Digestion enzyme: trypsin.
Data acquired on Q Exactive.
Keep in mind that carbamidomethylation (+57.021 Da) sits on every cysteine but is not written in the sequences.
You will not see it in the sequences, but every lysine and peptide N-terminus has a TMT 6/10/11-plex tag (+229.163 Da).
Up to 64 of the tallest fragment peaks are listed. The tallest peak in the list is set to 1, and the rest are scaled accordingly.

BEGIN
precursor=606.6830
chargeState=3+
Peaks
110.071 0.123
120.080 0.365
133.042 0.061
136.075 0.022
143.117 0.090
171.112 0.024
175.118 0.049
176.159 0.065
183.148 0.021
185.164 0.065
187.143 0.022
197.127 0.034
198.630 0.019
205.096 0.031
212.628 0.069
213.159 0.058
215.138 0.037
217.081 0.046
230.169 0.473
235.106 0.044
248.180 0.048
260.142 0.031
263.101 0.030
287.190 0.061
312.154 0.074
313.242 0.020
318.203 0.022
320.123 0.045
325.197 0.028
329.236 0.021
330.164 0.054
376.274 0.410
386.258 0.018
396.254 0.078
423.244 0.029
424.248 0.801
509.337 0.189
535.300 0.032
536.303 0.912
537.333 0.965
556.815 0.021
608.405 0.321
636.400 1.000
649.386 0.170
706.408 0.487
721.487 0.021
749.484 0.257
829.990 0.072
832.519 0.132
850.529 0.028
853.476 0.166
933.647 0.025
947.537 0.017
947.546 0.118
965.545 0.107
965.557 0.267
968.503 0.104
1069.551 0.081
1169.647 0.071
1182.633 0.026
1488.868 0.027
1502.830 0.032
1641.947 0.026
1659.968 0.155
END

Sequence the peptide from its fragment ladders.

A neutral mass of 1817.027 Da follows from the precursor at m/z 606.6830 with charge 3+.

y ions: C-terminus first, starting mass water plus a proton (19.018):
y1 376.274: +357.256 = K(+229.16)
y2 536.303: +160.029 = C(+57.02)
y3 649.386: +113.083 = L/I
y4 706.408: +57.022 = G
y5 853.476: +147.068 = F
y6 968.503: +115.027 = D
y7 1069.551: +101.048 = T
y8 1182.633: +113.082 = L/I
From the last y ion to the whole peptide (MH+): 635.40 = a gap, left open

b series, reading in from the N-terminus, initial value a proton (1.007):
b1 287.190: +286.183 = G with the terminal +229.16
b2 424.248: +137.058 = H
b3 537.333: +113.085 = L/I
b4 636.400: +99.067 = V
b5 749.484: +113.084 = L/I
b6 850.529: +101.045 = T
b7 965.557: +115.028 = D
b9 1169.647: +204.090 = a gap that may be F + G (this step gives no order)
Gap between the last b ion and the whole peptide (MH+, less water): 630.38 = a gap, left open

Peptide: GHIVLTDFGLCK | calculated mass: 1817.028 Da. These steps cannot tell L from I.

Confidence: 99%
Annotated peaks: 110.07 is imm(H), 120.08 is imm(F), 133.04 is imm(C(cam)), 143.12 is internal GL-CO, 171.11 is internal GL, 185.16 is internal IV-CO, 187.14 is internal LT-CO, 197.13 is internal LT-H2O, 205.10 is internal FG, 212.63 is b2++, 213.16 is internal IV, 215.14 is internal LT, 217.08 is internal TD, 230.17 is cleaved tag, 235.11 is internal DF-CO, 260.14 is y2-NH3++, 263.10 is internal DF, 287.19 is b1, 312.15 is internal LTD-H2O, 320.12 is internal DFG, 325.20 is y3++, 330.16 is internal LTD, 376.27 is y1, 396.25 is a2, 424.25 is b2, 509.34 is a3, 536.30 is y2, 537.33 is b3, 556.82 is b8++, 608.41 is a4, 636.40 is b4, 649.39 is y3, 706.41 is y4, 721.49 is a5, 749.48 is b5, 832.52 is b6-H2O, 850.53 is b6, 853.48 is y5, 947.55 is b7-H2O, 965.56 is b7, 968.50 is y6, 1069.55 is y7, 1169.65 is b9, 1182.63 is y8